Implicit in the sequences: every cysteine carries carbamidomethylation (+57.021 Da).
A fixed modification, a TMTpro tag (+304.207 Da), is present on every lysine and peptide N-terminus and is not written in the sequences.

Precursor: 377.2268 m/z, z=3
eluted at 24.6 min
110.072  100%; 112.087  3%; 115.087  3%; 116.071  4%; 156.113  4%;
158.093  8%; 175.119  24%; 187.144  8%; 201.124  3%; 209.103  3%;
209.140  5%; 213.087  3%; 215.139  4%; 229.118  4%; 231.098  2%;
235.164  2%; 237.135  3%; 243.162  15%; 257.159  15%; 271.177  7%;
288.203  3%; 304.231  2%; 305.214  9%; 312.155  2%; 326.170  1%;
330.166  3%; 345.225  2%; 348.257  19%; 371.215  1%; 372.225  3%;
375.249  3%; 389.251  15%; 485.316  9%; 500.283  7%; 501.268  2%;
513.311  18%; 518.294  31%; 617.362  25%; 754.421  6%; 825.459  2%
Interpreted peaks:
* 175.12 = y_1 +R
* 288.20 = y_2 +L
* 389.25 = y_3 +T
* 518.29 = y_4 +E
* 617.36 = y_5 +V
* 754.42 = y_6 +H
* 513.31 = b_2 +AH
* 257.16 = b_2++
* 371.22 = b_4++ +VE
* 158.09 = y_1-NH3
* 271.18 = y_2-NH3
* 372.23 = y_3-NH3
* 500.28 = y_4-H2O
* 501.27 = y_4-NH3
* 348.26 = a_1
* 485.32 = a_2
* 187.14 = TL-CO internal
* 201.12 = VE-CO internal
* 209.14 = HV-CO internal
* 213.09 = ET-H2O internal
* 215.14 = TL internal
* 229.12 = VE internal
* 231.10 = ET internal
* 237.14 = HV internal
* 312.16 = VET-H2O internal
* 330.17 = VET internal
* 110.07 = imm. H
* 112.09 = imm. R-NH3
* 305.21 = intact tag
Best match: AHVETLR [0.99]
Calculated mass: 1128.6576 Da
Precursor error: +0.9 ppm
Bonds covered: 6 of 6
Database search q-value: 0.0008
Protein: Apolipoprotein A-I (APOA1, P15497)
Taxon: Bos taurus
Order not shown by the fragments: none

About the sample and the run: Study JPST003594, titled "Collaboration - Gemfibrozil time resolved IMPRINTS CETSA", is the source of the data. Species of origin: Homo sapiens. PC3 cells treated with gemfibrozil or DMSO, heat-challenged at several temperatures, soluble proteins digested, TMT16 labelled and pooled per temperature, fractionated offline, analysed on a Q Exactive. The sample: strain: PC3; fraction: 5. Digest: trypsin. Instrument: Q Exactive, HCD.